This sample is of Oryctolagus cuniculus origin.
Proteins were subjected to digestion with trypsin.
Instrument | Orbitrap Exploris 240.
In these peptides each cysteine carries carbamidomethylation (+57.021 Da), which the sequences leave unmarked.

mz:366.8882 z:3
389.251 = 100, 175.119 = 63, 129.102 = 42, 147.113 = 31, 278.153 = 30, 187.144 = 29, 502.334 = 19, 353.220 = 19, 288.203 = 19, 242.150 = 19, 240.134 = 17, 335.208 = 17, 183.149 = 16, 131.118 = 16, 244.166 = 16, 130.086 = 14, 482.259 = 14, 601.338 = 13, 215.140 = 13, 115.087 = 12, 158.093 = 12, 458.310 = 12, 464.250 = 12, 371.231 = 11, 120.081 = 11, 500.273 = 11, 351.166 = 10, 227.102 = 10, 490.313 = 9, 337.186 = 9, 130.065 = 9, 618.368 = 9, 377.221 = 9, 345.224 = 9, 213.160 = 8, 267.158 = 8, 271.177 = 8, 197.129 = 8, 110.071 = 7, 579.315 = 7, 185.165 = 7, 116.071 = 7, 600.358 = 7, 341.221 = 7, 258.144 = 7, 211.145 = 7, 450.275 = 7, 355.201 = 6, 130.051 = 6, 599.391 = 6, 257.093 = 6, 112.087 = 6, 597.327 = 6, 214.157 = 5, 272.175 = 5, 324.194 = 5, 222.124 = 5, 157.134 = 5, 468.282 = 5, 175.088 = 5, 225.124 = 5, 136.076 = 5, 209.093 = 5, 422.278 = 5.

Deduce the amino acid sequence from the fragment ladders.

The precursor's neutral mass is 1097.643 Da, given m/z 366.8882 and charge 3+.

y ions read from the C-terminal end; the starting point is water plus a proton (19.018):
y1 175.119: +156.101 = R
y2 288.203: +113.084 = L/I
y3 389.251: +101.048 = T
y4 502.334: +113.083 = L/I
y5 599.391: +97.057 = P
From the end of the y ladder to the whole peptide (MH+): 499.26 = a gap (residues unknown)

b ions read from the N-terminal end; the starting point is a proton (1.007):
b2 258.144: +257.137 = a gap, perhaps E + K, or R + T
b3 371.231: +113.087 = L/I
b4 500.273: +129.042 = E
b5 597.327: +97.054 = P

These steps get as far as [257.137 Da]LEPLTLR, leaving the gaps open. Leu and Ile weigh the same, so both are written L.

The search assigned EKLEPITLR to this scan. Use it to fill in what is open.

257.137 Da is EK, whose residues add up to 257.138.
Its calculated mass is 1097.644 Da, and the precursor gives 1097.643.

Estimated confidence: 0.99
Annotated peaks: {"y1": 175.119, "y2": 288.203, "y3": 389.251, "y4": 502.334, "y5": 599.391, "b2": 258.144, "b3": 371.231, "b4": 500.273, "b5": 597.327, "y1-NH3": 158.093, "y2-NH3": 271.177, "b2-H2O": 240.134, "b3-H2O": 353.220, "b4-H2O": 482.259, "b5-H2O": 579.315, "internal KLEP": 468.282, "Imm-R-NH3": 112.087}